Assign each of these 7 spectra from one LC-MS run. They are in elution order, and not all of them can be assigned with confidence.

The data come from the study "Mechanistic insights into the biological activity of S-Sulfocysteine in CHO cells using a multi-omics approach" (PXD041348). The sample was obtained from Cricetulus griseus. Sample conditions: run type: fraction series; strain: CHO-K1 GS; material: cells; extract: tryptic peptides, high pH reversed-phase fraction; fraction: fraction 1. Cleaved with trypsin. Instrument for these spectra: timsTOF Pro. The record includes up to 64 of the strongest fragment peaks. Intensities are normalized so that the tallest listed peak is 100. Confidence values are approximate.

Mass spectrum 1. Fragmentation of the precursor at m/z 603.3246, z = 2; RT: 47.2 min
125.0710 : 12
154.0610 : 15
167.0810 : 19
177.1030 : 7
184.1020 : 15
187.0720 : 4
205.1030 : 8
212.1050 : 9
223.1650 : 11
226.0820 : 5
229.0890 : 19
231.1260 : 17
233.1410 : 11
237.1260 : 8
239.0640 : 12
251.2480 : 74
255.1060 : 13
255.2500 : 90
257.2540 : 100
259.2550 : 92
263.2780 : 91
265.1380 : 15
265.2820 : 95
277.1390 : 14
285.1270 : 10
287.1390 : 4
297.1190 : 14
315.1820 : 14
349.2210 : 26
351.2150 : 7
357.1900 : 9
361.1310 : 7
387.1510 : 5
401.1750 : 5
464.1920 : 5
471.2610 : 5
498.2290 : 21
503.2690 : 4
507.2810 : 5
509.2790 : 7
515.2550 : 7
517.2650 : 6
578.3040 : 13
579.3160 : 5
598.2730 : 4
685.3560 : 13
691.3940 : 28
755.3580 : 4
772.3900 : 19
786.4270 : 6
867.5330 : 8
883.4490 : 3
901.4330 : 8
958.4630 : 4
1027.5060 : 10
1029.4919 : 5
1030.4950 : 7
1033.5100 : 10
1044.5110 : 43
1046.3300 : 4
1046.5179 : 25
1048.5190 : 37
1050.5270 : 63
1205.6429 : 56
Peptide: [TMTpro]-ESGLPNER
Confidence: 0.90
Next best: n/a
Peak annotations: {"287.1390": "y2-NH3", "401.1750": "y3-NH3", "498.2290": "y4-NH3", "503.2690": "b2-H2O", "515.2550": "y4", "578.3040": "b3", "685.3560": "y6", "691.3940": "b4", "755.3580": "y7-NH3", "772.3900": "y7", "1205.6429": "parent"}

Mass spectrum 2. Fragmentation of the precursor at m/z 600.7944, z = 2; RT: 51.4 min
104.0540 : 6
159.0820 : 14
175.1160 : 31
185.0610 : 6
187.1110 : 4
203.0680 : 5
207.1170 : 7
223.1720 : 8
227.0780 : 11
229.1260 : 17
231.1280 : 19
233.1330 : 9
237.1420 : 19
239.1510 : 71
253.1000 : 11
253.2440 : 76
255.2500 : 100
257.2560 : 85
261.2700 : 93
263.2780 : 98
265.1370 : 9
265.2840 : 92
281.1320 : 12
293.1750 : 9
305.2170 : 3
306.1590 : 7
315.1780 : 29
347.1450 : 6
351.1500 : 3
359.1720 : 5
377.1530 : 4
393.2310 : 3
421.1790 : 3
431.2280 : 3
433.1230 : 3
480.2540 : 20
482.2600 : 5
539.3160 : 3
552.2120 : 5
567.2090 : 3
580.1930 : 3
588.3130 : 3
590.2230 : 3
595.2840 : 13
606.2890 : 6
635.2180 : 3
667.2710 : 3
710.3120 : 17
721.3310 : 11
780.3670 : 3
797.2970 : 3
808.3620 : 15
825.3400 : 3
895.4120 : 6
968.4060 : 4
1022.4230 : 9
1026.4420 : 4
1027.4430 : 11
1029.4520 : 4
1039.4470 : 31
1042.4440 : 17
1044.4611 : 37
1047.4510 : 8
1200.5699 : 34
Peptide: [TMTpro]-ADDDSFAR
Confidence: 0.90
Next best: n/a
Peak annotations: {"175.1160": "y1", "229.1260": "y2-NH3", "305.2170": "intact tag", "347.1450": "y6-NH3++", "393.2310": "y3", "480.2540": "y4", "595.2840": "y5", "710.3120": "y6", "721.3310": "b4", "780.3670": "a5", "808.3620": "b5", "825.3400": "y7"}

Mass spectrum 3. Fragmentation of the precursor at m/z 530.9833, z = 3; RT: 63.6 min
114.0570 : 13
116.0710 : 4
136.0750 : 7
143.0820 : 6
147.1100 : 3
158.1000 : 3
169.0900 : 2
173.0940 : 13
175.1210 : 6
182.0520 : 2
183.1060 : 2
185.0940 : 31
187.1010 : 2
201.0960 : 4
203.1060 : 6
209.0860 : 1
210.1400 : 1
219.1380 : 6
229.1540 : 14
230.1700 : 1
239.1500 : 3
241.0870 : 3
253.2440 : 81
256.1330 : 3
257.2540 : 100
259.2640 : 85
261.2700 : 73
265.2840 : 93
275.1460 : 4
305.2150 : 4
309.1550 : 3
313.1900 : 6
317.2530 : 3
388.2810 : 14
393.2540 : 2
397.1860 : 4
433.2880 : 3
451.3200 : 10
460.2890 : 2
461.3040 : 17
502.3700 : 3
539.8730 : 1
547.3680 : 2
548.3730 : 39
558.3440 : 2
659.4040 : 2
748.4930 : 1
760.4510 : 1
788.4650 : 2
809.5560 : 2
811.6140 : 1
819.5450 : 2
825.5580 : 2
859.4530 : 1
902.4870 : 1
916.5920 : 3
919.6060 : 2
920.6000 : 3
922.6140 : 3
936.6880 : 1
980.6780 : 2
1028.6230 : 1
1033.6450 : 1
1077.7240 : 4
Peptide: [Acetyl]-AAAEEPK[TMTpro]PK[TMTpro]
Confidence: 0.90
Next best: n/a
Peak annotations: {"114.0570": "b1", "185.0940": "b2", "256.1330": "b3", "305.2150": "intact tag", "451.3200": "y1", "548.3730": "y2", "659.4040": "y6-H2O++", "980.6780": "y3", "1077.7240": "y4"}

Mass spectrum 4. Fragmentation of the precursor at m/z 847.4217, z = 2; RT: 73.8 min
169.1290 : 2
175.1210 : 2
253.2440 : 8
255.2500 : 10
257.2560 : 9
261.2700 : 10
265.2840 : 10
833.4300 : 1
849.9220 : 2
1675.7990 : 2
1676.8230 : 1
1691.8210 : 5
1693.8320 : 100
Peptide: [TMTpro]-VNEGEGIC[Carbamidomethyl]PVC[Carbamidomethyl]R
Confidence: 0.60
Next best: n/a
Peak annotations: {"175.1210": "y1", "833.4300": "b5", "1693.8320": "parent"}

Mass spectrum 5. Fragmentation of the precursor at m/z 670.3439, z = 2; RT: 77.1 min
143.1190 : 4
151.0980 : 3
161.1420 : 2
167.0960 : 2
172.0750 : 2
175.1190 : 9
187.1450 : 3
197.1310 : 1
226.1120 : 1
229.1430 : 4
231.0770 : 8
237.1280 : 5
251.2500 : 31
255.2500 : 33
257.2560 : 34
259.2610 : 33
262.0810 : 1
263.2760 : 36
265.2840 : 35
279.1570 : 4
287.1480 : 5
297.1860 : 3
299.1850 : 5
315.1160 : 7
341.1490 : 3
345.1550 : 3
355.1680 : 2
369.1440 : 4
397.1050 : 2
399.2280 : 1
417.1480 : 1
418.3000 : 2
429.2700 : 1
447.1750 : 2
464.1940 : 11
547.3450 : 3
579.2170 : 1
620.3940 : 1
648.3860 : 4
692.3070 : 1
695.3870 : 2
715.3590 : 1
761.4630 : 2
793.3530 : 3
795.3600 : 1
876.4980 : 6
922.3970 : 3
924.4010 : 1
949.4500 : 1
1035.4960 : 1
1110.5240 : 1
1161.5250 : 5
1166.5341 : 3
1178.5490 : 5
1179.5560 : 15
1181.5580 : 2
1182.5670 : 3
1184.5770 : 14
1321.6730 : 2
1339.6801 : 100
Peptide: [TMTpro]-IETLDC[Carbamidomethyl]ER
Confidence: 0.90
Next best: n/a
Peak annotations: {"175.1190": "y1", "418.3000": "b1", "464.1940": "y3", "547.3450": "b2", "579.2170": "y4", "620.3940": "a3", "648.3860": "b3", "692.3070": "y5", "761.4630": "b4", "793.3530": "y6", "876.4980": "b5", "922.3970": "y7", "1339.6801": "parent"}

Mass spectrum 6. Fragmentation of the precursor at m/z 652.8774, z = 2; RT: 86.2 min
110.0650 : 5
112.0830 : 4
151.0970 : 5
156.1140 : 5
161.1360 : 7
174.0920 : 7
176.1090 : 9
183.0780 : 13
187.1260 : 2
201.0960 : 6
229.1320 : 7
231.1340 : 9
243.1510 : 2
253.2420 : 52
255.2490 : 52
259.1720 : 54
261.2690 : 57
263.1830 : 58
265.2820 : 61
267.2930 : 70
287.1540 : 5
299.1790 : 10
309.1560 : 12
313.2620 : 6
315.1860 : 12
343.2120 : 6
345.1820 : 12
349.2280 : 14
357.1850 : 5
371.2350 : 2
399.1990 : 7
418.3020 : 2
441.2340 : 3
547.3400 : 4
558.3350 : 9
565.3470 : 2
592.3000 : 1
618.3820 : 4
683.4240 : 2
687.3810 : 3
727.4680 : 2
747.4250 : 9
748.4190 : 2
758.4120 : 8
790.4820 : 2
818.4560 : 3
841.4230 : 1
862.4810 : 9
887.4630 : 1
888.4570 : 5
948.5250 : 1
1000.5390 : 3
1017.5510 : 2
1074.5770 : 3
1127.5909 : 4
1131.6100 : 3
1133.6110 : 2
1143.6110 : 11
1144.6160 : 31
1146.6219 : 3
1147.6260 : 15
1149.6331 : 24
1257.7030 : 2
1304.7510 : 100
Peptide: [TMTpro]-LEAEAQALR
Confidence: 0.90
Next best: n/a
Peak annotations: {"418.3020": "b1", "547.3400": "b2", "558.3350": "y5", "618.3820": "b3", "687.3810": "y6", "747.4250": "b4", "758.4120": "y7", "818.4560": "b5", "887.4630": "y8", "1000.5390": "b7-NH3", "1017.5510": "b7", "1304.7510": "parent"}

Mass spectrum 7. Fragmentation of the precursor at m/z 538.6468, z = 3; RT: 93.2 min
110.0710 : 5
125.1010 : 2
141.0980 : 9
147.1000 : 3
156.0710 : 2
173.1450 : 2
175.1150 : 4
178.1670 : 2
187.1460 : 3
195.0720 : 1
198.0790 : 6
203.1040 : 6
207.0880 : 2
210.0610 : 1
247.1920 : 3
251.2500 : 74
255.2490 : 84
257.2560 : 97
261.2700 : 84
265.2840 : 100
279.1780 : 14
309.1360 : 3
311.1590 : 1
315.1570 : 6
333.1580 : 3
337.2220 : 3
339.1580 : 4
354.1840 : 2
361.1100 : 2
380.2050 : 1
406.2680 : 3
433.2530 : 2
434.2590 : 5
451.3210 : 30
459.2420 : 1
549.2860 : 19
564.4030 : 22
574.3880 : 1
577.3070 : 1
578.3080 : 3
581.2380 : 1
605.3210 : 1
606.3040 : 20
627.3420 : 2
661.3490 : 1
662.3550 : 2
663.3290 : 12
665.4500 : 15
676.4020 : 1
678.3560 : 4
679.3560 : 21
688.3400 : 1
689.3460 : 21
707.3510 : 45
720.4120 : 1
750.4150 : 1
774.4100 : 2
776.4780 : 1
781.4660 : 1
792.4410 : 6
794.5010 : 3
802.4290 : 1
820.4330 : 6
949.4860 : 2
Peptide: [TMTpro]-EDGTLETLK[TMTpro]
Confidence: 0.99
Next best: n/a
Peak annotations: {"406.2680": "a1", "434.2590": "b1", "451.3210": "y1", "549.2860": "b2", "564.4030": "y2", "578.3080": "a3", "606.3040": "b3", "665.4500": "y3", "679.3560": "a4", "689.3460": "b4-H2O", "707.3510": "b4", "776.4780": "y4-H2O", "792.4410": "a5", "794.5010": "y4", "802.4290": "b5-H2O", "820.4330": "b5", "949.4860": "b6"}